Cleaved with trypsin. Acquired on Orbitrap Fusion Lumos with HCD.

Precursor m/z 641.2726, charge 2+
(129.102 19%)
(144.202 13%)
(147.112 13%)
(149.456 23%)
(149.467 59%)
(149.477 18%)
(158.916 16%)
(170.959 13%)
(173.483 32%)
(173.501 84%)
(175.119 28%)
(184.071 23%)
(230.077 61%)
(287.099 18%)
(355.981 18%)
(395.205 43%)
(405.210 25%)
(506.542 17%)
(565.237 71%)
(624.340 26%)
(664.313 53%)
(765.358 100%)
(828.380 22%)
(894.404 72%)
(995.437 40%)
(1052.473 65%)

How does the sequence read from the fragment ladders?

The neutral mass of the precursor (m/z 641.2726, 2+) is 1280.531 Da.

y series, reading in from the C-terminus, initial value water plus a proton (19.018):
y1 175.119: +156.101 = R
y3 405.210: +230.091 = possibly E + T, or M + V (order not shown)
y4 565.237: +160.027 = C(+57.02)
y5 664.313: +99.076 = V
y6 765.358: +101.045 = T
y7 894.404: +129.046 = E
y8 995.437: +101.033 = T
y9 1052.473: +57.036 = G
Mass difference, last y ion to MH+: 229.06 = possibly D + N (order not shown)

b-ion ladder, read starting at the N-terminus, from a single proton (1.007):
b2 230.077: +229.070 = possibly D + N (order not shown)
b3 287.099: +57.022 = G

Putting the steps together: <229.070>GTETVC(+57.02)<230.091>R. This is not a full sequence.

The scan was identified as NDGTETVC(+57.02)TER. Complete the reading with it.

ND accounts for the 229.070 gap (calc. 229.070).
TE accounts for the 230.091 gap (calc. 230.090).
Calculated mass 1280.530 Da; observed 1280.531 Da.

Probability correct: 99%
Annotation: y1 = 175.119, y3 = 405.210, y4 = 565.237, y5 = 664.313, y6 = 765.358, y7 = 894.404, y8 = 995.437, y9 = 1052.473, b2 = 230.077, b3 = 287.099